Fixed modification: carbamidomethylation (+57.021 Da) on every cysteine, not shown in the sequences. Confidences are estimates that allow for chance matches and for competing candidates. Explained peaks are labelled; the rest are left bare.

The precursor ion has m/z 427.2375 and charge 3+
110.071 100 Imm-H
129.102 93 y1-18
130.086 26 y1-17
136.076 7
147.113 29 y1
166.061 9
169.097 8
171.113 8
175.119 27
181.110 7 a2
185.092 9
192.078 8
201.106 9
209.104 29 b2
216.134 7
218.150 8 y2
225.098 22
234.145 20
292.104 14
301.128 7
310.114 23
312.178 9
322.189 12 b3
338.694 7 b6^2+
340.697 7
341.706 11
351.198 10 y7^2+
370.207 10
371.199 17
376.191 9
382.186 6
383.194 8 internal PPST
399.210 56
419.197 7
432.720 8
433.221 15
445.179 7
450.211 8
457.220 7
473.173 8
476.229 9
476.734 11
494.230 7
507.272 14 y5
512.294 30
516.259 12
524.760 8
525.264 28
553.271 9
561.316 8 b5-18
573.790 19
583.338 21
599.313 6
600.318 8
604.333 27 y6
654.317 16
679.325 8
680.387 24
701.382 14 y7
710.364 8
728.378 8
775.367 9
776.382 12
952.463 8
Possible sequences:
* AHLKEPPSTTAK (99%)
Calculated mass: 1278.6932 Da | Precursor error: -2.0 ppm | Source protein: Forkhead box protein C2 (Foxc2, Q61850) | Protein's organism: Mus musculus | Neutral mass: 1278.691 Da | Order not fixed by the main ion series: A1-H2, K4-E5, S8-T10
Apparently also in the isolation window: GDHYKPAISHR/3 at m/z 427.56, with 175.12 (y1), 310.11 (b3), 312.18 (y2), 399.21 (y3), 512.29 (y4), 680.39 (y6)

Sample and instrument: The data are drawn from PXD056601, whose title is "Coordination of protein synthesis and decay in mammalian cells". The origin of the sample is Mus musculus. The study asks how changes in global protein synthesis rates alter protein degradation and dilution rates in mammalian cells. It combines live-cell imaging and modelling with label-free proteomics of mouse fibroblasts (NIH/3T3) and mouse embryonic stem cells (CGR8) treated with cycloheximide or DMSO vehicle. Peptides were produced with trypsin as the protease. Data were collected with HCD fragmentation on Orbitrap Exploris 480.